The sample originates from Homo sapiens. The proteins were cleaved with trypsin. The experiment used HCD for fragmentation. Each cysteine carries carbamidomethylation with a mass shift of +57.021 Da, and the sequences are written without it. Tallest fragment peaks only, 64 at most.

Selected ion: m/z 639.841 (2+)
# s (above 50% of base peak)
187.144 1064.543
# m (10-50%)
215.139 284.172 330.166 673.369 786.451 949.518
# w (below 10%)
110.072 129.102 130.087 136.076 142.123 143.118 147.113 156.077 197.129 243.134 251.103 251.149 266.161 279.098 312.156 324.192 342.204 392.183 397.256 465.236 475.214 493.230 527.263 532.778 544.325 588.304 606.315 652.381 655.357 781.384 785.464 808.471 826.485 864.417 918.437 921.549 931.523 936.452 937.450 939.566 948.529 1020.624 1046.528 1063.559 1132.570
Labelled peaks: 147.113 is y1 +K | 284.172 is y2 +H | 397.256 is y3 +L | 544.325 is y4 +F | 673.369 is y5 +Q[Deamidated] | 786.451 is y6 +I | 949.518 is y7 +Y | 1064.543 is y8 +D | 532.778 is y8^2 | 215.139 is b2 +TI | 330.166 is b3 +D | 493.230 is b4 +Y | 606.315 is b5 +I | 1132.570 is b9 | 129.102 is y1-H2O | 130.087 is y1-NH3 | 266.161 is y2-H2O | 1046.528 is y8-H2O | 197.129 is b2-H2O | 312.156 is b3-H2O | 588.304 is b5-H2O | 864.417 is b7-H2O | 187.144 is a2 | 465.236 is a4 | 243.134 is internal IQ[Deamidated] | 251.103 is internal DY-CO | 251.149 is internal LH | 279.098 is internal DY | 392.183 is internal IDY | 527.263 is internal Q[Deamidated]FLH | 110.072 is imm H | 136.076 is imm Y
Candidates, best first:
- TIDYIQ[Deamidated]FLHK (very strong)
PTMs: deamidation on Q6 | Chemical formula: C61H91N13O17 | Matched intensity: 88% | Backbone bonds with an ion: 8 of 9 | Source protein: Max-like protein X (MLX, Q9UH92) | Measured neutral mass: 1277.667 Da